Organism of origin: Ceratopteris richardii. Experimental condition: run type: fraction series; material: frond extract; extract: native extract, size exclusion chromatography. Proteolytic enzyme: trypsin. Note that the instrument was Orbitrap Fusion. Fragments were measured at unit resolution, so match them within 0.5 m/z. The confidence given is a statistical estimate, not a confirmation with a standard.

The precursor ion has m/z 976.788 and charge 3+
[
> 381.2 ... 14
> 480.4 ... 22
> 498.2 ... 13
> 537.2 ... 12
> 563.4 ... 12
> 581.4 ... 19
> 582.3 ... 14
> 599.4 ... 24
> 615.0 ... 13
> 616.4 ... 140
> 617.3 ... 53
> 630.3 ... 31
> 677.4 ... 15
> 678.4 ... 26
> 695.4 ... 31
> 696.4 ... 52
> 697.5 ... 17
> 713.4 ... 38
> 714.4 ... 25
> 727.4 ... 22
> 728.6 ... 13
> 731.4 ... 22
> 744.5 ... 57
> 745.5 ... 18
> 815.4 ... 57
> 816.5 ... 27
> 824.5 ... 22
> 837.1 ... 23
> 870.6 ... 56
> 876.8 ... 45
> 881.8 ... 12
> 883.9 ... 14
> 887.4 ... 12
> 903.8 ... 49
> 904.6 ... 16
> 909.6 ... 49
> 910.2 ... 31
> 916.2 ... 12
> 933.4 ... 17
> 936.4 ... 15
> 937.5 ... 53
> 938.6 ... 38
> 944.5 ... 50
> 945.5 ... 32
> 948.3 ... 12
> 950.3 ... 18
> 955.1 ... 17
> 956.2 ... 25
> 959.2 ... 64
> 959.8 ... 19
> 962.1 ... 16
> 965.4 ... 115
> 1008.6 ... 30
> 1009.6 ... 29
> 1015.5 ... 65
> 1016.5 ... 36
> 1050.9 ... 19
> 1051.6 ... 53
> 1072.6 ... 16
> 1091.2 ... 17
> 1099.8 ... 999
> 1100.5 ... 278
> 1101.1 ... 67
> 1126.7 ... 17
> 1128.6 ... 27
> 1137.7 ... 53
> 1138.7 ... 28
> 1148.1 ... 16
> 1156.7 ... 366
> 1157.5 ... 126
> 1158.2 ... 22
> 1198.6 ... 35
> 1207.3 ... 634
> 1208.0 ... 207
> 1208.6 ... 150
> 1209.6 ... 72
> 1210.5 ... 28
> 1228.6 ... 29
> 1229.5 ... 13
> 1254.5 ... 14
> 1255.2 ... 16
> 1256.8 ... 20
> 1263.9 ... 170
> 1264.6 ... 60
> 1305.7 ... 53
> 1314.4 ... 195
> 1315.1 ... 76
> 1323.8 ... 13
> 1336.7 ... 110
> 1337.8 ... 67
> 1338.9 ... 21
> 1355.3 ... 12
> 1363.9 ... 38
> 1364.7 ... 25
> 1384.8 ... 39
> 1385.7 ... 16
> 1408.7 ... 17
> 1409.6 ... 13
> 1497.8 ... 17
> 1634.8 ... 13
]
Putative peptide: TTVTLTNPGNYYFIDGVGQHC[Carbamidomethyl]EEGQK
ID confidence: 0.99
Next best: none in contention
Calculated mass: 2927.3396 Da; Backbone bonds with an ion: 9 of 25; Protein match: Phytocyanin domain-containing protein (KP509_32G073300, A0A8T2QV48); Taxon: Ceratopteris richardii; Residues the ladder does not order: P8-N10, Y11-D15, G16-G18, Q19-K26
Assignments:
y8 1015.5
y11 1228.6
y16^2+ 965.4
y19^2+ 1099.8
y20^2+ 1156.7
y21^2+ 1207.3
y22^2+ 1263.9
y23^2+ 1314.4
y24^2+ 1363.9
b7 731.4
b6-H2O 599.4
b7-H2O 713.4
y8 iso1 1016.5
y11 iso1 1229.5